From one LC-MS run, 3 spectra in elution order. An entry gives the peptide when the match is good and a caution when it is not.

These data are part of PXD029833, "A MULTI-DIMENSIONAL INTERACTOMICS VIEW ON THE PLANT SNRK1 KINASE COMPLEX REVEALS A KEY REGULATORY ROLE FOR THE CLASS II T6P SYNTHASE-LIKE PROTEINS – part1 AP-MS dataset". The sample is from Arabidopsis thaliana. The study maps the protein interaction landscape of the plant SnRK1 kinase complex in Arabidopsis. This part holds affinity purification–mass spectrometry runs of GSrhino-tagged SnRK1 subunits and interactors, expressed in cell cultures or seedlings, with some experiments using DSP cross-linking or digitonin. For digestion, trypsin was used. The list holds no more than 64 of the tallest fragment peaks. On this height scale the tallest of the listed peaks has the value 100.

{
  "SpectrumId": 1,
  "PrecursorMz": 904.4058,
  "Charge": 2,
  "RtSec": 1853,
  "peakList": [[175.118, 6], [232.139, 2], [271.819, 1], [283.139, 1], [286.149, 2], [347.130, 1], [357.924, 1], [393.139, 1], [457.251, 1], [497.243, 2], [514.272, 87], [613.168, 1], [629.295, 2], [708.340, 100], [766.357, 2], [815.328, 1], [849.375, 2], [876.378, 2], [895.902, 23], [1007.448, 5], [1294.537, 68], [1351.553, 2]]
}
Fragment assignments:
- 175.12: y1 +R
- 232.14: y2 +G
- 457.25: y4 +PQ
- 514.27: y5 +G
- 629.30: y6 +D
- 849.38: y8 +GY
- 708.34: y14 2+
- 393.14: b4
- 1294.54: b13
- 1351.55: b14 +G
- 497.24: y5-NH3
- 895.90: parent-NH3 2+
- 283.14: GPQ internal
Peptide matches: {"GGYDGPQGR[Methyl]GGYDGPQGR": "doubtful"}
Precursor neutral mass: 1806.797 Da

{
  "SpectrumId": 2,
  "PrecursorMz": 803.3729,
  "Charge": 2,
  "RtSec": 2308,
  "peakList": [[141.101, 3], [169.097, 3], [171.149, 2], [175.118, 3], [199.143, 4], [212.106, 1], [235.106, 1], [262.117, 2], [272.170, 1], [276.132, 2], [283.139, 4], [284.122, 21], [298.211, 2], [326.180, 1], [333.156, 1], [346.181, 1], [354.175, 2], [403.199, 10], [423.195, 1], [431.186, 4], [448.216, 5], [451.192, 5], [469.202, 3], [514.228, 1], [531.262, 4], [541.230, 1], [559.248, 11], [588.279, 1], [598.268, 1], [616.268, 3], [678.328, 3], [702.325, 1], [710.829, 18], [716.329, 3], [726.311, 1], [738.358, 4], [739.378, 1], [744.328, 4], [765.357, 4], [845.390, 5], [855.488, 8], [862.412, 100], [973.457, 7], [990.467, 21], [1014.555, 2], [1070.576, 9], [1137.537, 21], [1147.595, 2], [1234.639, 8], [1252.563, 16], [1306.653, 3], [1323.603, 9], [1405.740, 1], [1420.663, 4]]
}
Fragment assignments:
- 175.12: y1 +R
- 346.18: y4 +GGG
- 403.20: y5 +G
- 531.26: y6 +Q
- 678.33: y7 +F
- 765.36: y8 +S
- 862.41: y9 +P
- 990.47: y10 +Q
- 1137.54: y11 +F
- 1252.56: y12 +D
- 1323.60: y13 +A
- 1420.66: y14 +P
- 710.83: y14 2+
- 283.14: b4
- 354.18: b5 +A
- 469.20: b6 +D
- 616.27: b7 +F
- 744.33: b8 +Q
- 514.23: y6-NH3
- 845.39: y9-NH3
- 423.20: y9-NH3 2+
- 451.19: b6-H2O
- 726.31: b8-H2O
- 326.18: a5
- 588.28: a7
- 716.33: a8
- 141.10: AP-CO internal
- 169.10: AP internal
- 235.11: SF internal
- 276.13: FQ internal
- 284.12: PAD internal
- 333.16: FQG internal
- 559.25: PADFQ internal
Peptide matches: {"GGAPADFQPSFQGGGGR": "confident"}
Elemental formula: C69H100N22O23 | Matched intensity: 80% | Precursor neutral mass: 1604.731 Da | Residues whose order the peaks leave open: G1-A3

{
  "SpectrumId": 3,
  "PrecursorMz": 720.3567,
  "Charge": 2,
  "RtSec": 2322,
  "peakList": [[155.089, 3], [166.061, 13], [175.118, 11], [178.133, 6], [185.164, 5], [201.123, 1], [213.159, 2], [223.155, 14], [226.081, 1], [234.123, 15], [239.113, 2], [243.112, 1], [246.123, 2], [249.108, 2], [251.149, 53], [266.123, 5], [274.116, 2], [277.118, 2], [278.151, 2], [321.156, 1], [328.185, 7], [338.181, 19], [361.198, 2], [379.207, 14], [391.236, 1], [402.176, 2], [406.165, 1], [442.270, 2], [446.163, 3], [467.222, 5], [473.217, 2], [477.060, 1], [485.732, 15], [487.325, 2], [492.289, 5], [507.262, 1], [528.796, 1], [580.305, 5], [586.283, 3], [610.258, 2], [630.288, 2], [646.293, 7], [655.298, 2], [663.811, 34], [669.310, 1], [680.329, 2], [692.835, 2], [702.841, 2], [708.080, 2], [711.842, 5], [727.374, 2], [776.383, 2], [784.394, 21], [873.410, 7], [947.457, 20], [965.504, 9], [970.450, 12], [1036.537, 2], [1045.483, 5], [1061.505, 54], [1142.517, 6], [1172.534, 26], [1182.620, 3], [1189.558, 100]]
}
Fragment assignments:
- 175.12: y1 +R
- 338.18: y2 +Y
- 467.22: y3 +E
- 580.31: y4 +I
- 727.37: y5 +F
- 784.39: y6 +G
- 947.46: y7 +Y
- 1061.51: y8 +N
- 1189.56: y9 +Q
- 663.81: y10 2+ +H
- 251.15: b2 +LH
- 379.21: b3 +Q
- 321.16: y2-NH3
- 1172.53: y9-NH3
- 586.28: y9-H2O 2+
- 655.30: y10-NH3 2+
- 361.20: b3-H2O
- 223.16: a2
- 711.84: parent-NH3 2+
- 266.12: HQ internal
Peptide matches: {"LHQNYGFIEYR": "confident"}
Elemental formula: C67H94N18O18 | Matched intensity: 70% | Precursor neutral mass: 1438.699 Da | Residues whose order the peaks leave open: none